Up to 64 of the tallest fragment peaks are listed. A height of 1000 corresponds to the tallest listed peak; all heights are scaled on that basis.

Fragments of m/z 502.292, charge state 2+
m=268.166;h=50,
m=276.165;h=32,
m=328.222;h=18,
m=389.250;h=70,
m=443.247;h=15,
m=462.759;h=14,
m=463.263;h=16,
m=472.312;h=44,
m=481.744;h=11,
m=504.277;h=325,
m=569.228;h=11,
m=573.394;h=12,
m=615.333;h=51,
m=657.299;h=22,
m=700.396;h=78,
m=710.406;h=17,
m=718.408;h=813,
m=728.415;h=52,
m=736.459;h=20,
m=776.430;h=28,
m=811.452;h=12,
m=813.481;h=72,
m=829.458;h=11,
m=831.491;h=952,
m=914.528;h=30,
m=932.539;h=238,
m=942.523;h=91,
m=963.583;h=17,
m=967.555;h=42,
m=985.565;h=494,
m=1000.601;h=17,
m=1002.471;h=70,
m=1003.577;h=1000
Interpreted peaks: 1003.577 [prec], 831.491 [y6], 718.408 [y5], 504.277 [y4], 932.539 [y7], 700.396 [y5-H2O], 813.481 [y6-H2O], 389.250 [y3], 728.415 [b6], 615.333 [b5], 268.166 [b3-H2O], 276.165 [y2], 914.528 [y7-H2O], 328.222 [internal LK[hydroxyisobutyryl]], 710.406 [b6-H2O], 443.247 [internal LK[hydroxyisobutyryl]D], 811.452 [b7-H2O], 829.458 [b7]
Best match: ATLK[hydroxyisobutyryl]DITR 90%
Calculated monoisotopic mass: 1002.5710 Da; Matched intensity: 81%; Cleavages seen: 7 of 7; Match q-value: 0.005; Species: Mus musculus; Peptide ends: one end was not made by the enzyme; Order not fixed by the main ion series: none

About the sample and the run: Organism: Mus musculus. The sample: material: kidney. Peptides were generated by digestion with trypsin. For these measurements the instrument was timsTOF Pro. Fragment m/z values are singly charged equivalents where a charge could be assigned, and as recorded otherwise.